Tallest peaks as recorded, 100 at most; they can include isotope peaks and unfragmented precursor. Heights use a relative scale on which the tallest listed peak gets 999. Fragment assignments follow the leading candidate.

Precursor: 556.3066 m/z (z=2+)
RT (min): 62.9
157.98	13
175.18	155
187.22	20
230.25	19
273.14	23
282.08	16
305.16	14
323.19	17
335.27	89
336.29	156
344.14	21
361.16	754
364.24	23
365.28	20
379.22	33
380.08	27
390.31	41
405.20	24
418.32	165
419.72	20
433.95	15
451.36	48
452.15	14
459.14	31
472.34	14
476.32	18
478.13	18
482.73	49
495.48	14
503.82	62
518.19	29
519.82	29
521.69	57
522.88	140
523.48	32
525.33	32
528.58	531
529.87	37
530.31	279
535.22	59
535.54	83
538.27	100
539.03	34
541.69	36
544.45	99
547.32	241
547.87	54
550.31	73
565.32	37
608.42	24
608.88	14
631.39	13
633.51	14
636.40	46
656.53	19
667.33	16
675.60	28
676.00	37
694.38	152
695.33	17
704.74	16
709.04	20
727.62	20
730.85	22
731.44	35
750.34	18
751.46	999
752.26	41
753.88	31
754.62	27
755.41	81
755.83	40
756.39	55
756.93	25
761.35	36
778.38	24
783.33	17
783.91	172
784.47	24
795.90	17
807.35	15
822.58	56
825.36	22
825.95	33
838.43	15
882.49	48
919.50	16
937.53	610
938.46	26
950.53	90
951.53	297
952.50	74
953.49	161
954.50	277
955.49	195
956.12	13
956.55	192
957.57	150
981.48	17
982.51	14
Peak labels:
175.18 y1
273.14 y2-NH3
344.14 y3-NH3
361.16 y3
390.31 a1
418.32 b1
530.31 y5-NH3
565.32 b2
608.42 a3
636.40 b3
694.38 y6
695.33 y6+i
751.46 b4
752.26 b4+i
822.58 b5
937.53 b6
938.46 b6+i
Possible identities:
- (tmtpro)-IFADADR	almost certain
Formula: C43[13C]7H79N11[15N]2O15 | Calculated monoisotopic mass: 1110.5994 Da | Explained intensity: 41% | Backbone bonds with an ion: 6 of 6 | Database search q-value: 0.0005 | From protein: Arogenate dehydrogenase (KY5_1658c, A0A291Q596) | Protein positions: 309-315 | Organism: Streptomyces formicae | Observed mass: 1110.599 Da | Stretches of unproven order: none

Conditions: Source organism: Streptomyces formicae. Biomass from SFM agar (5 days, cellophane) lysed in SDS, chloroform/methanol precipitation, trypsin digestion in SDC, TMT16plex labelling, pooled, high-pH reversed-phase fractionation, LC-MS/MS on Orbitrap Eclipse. The sample: material: whole-cell biomass; medium: SFM agar; time: 5 days growth. The sample was digested using trypsin. Mass spectrometer Orbitrap Eclipse, fragmentation CID. Fragment masses are of low resolution, good to about 0.5 m/z.